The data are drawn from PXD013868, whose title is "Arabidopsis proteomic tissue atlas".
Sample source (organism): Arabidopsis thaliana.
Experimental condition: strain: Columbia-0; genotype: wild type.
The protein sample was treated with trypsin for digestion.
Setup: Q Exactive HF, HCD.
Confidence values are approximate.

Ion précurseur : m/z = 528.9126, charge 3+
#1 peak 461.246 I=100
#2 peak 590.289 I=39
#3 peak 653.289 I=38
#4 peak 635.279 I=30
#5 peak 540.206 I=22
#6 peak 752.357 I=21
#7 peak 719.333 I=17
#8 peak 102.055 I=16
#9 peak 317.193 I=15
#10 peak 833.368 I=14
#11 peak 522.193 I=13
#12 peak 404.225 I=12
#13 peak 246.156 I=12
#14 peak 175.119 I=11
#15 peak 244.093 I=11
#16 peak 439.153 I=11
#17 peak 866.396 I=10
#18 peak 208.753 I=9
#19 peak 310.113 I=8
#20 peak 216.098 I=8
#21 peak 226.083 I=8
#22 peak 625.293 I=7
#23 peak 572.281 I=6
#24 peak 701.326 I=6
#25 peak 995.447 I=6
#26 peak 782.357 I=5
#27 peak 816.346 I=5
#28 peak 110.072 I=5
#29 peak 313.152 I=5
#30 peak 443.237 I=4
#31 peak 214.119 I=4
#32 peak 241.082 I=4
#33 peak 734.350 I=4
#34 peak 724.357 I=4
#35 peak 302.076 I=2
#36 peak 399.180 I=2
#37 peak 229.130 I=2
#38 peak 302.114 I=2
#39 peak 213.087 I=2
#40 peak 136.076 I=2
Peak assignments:
175.12  y1
246.16  y2
317.19  y3
404.23  y4
461.25  y5
590.29  y6
719.33  y7
833.37  y8
310.11  b3
439.15  b4
540.21  b5
653.29  b6
752.36  b7
866.40  b8
995.45  b9
229.13  y2-17
443.24  y5-18
572.28  y6-18
701.33  y7-18
816.35  y8-17
522.19  b5-18
635.28  b6-18
734.35  b7-18
625.29  a6
214.12  internal VN
216.10  internal GSA
226.08  internal NE-18
244.09  internal NE
102.06  imm E
110.07  imm H
Matches: {"DGHETLVNEEGSAAR": 0.99}
Mods: none; Calculated monoisotopic mass: 1583.7176 Da; Mass error: -1.0 ppm; Bond coverage: 12 of 14; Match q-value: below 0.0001; Precursor neutral mass: 1583.716 Da; Residues the ladder does not order: D1-H3